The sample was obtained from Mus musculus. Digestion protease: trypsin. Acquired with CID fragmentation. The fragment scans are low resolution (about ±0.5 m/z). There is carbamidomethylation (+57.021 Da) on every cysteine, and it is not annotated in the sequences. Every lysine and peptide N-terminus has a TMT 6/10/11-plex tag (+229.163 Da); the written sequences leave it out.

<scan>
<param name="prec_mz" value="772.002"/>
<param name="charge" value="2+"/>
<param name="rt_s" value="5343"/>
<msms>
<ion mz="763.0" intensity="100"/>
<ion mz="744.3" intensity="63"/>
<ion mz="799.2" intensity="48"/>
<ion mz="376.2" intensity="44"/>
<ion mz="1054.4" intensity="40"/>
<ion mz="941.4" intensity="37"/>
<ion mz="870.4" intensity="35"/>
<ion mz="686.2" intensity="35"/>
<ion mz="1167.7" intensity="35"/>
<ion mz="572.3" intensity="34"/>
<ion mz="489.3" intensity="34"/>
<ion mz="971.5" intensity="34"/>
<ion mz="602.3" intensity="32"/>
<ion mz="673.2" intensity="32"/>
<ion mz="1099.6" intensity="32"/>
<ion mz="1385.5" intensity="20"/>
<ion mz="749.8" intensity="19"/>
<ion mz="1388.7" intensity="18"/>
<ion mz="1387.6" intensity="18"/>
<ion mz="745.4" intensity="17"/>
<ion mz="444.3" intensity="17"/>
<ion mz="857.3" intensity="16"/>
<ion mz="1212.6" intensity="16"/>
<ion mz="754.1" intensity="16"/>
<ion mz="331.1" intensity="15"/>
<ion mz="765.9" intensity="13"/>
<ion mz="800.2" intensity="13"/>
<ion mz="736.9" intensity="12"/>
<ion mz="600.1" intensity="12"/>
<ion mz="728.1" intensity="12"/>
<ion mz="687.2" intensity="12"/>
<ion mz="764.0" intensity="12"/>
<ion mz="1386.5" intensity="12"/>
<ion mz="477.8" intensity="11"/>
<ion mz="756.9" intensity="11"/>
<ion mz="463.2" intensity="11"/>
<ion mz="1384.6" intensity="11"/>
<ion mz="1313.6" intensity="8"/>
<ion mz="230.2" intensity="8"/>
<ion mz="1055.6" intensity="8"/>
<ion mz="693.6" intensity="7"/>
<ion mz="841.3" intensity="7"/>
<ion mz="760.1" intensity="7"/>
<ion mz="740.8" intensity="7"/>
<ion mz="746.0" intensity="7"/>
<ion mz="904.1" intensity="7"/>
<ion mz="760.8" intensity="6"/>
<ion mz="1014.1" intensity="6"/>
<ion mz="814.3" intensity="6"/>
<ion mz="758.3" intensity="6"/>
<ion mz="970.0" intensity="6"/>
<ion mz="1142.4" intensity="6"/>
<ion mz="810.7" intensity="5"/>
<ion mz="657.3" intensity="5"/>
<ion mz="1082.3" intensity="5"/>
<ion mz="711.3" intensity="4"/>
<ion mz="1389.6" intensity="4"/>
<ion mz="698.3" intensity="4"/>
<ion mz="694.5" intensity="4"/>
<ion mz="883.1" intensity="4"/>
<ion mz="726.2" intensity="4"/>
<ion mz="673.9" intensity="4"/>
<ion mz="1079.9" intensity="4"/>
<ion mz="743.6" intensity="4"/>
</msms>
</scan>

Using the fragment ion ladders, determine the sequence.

A neutral mass of 1541.989 Da follows from the precursor at m/z 772.002 with charge 2+.

The y ladder begins at 19.018 (water plus a proton) and is read from the C-terminus:
y1 376.2: +357.2 = K(+229.16)
y2 489.3: +113.1 = L/I
y3 602.3: +113.0 = L/I
y4 673.2: +70.9 = A
y5 744.3: +71.1 = A
y6 857.3: +113.0 = L/I
y7 971.5: +114.2 = N
y8 1099.6: +128.1 = Q
y9 1212.6: +113.0 = L/I
Gap between the last y ion and the whole peptide (MH+): 330.4 = T with the terminal +229.16

b ions read from the N-terminal end; the starting point is a proton (1.007):
b1 331.1: +330.1 = T with the terminal +229.16
b2 444.3: +113.2 = L/I
b3 572.3: +128.0 = Q
b4 686.2: +113.9 = N
b5 799.2: +113.0 = L/I
b6 870.4: +71.2 = A
b7 941.4: +71.0 = A
b8 1054.4: +113.0 = L/I
b9 1167.7: +113.3 = L/I
Gap from the last b ion to MH+ - H2O: 357.3 = K(+229.16)

Result: TLQNIAALLK, 1541.991 Da (calculated). Telling L from I takes more than these masses.

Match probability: 0.99
Peak assignments:
y1	376.2
y2	489.3
y3	602.3
y4	673.2
y5	744.3
y6	857.3
y7	971.5
y8	1099.6
y9	1212.6
b1	331.1
b2	444.3
b3	572.3
b4	686.2
b5	799.2
b6	870.4
b7	941.4
b8	1054.4
b9	1167.7
p-H2O^2	763.0
b4 isotope	687.2
y5 isotope	745.4
b5 isotope	800.2
b8 isotope	1055.6